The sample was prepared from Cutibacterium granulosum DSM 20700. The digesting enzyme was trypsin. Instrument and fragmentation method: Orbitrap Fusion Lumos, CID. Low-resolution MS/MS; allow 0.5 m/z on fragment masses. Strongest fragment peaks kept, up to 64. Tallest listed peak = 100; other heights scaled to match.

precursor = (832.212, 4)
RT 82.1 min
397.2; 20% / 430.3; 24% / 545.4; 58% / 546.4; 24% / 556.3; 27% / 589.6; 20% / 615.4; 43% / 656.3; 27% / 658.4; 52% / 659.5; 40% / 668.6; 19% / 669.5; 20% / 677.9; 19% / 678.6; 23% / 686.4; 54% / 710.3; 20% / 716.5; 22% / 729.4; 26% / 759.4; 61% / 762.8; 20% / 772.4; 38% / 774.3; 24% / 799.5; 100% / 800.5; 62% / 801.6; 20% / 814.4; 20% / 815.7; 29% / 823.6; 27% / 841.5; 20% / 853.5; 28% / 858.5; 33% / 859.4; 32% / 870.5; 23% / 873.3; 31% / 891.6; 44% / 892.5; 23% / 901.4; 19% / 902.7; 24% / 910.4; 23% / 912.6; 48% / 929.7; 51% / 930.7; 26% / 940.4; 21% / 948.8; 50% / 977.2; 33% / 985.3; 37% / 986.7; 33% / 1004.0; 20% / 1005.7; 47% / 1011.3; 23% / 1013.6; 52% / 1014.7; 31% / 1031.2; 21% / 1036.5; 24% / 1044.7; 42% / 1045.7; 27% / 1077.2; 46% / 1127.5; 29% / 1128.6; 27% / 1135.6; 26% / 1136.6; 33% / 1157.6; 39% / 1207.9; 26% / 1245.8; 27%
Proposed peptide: AMLADIAILTGGQVISEEVGLSLDAVTLDLLGK (confidence 99%)
Calculated monoisotopic mass: 3324.8102 Da
Matched intensity: 48%
Bond coverage: 16 of 32
Species: Cutibacterium granulosum
Stretches of unproven order: A1-I6, I15-G20, L21-L23, L30-K33
Peak annotations:
m/z 799.5: b8+
m/z 800.5: b8+ iso1
m/z 759.4: y7+
m/z 545.4: y5+
m/z 686.4: b7+
m/z 1013.6: b10+
m/z 658.4: y6+
m/z 929.7: y9+
m/z 912.6: b9+
m/z 615.4: b6+
m/z 1044.7: y10+
m/z 1157.6: y11+ or y23++
m/z 985.3: b20++
m/z 986.7: y19++
m/z 858.5: y8+
m/z 1014.7: b10+ iso1
m/z 1127.5: b12+
m/z 1045.7: y10+ iso1
m/z 1207.9: y24++
m/z 930.7: y9+ iso1
m/z 1036.5: y20++
m/z 430.3: y4+
m/z 546.4: y5+ iso1
m/z 841.5: y8-NH3+